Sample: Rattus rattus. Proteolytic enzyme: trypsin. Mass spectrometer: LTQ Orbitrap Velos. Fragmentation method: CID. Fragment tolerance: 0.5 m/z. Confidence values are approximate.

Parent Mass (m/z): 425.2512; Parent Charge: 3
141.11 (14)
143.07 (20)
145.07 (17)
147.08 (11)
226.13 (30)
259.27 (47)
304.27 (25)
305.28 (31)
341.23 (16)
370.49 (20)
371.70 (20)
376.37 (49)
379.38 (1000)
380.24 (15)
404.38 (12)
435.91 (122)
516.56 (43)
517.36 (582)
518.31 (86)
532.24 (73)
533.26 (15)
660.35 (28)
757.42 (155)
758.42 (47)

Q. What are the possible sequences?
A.
- [iTRAQ8plex]-VLPQDLER | 99%

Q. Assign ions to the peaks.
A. b2(2+) at 259.27; y2 at 304.27; a1 at 376.37; y6(2+) at 379.38; y7(2+) at 435.91; b2 at 517.36; b2 isotope at 518.31; y4 at 532.24; y4 isotope at 533.26; y5 at 660.35; y6 at 757.42; y6 isotope at 758.42

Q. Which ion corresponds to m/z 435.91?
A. The ion at m/z 435.91 is y7(2+), corresponding to the last 7 residues (LPQDLER), charge 2+.

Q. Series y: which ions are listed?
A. y2, y4, y5, y6 and y7.